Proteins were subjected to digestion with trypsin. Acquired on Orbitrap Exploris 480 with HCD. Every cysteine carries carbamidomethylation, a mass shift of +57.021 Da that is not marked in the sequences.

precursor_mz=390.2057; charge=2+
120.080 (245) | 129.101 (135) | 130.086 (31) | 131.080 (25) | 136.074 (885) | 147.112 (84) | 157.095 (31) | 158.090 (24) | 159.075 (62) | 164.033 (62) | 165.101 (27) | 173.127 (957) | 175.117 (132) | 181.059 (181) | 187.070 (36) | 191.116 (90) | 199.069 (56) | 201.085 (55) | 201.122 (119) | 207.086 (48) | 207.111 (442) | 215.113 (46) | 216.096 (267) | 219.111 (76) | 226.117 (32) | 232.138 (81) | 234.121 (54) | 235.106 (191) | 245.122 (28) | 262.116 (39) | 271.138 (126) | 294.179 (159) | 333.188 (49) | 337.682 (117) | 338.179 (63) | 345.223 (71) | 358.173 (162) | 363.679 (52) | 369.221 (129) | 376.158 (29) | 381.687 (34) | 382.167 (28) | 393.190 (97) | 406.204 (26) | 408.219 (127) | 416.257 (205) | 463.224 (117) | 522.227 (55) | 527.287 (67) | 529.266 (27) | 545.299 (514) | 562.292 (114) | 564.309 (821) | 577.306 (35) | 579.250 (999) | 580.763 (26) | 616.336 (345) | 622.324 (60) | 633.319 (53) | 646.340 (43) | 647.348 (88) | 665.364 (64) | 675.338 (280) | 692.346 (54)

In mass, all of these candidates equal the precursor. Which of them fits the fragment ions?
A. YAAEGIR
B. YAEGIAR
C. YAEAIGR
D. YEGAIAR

It's C: YAEAIGR. Counting the matched b and y ions gives 5 for A, 5 for B, 7 for C and 2 for D.

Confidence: firm
Labelled peaks: {"136.074": "Y immonium", "158.090": "y(1)-NH3", "175.117": "y(1)", "207.111": "a(2)", "215.113": "y(2)-NH3", "232.138": "y(2)", "235.106": "b(2)", "345.223": "y(3)", "381.687": "precursor-NH3 2+", "416.257": "y(4)", "527.287": "y(5)-H2O", "545.299": "y(5)", "616.336": "y(6)"}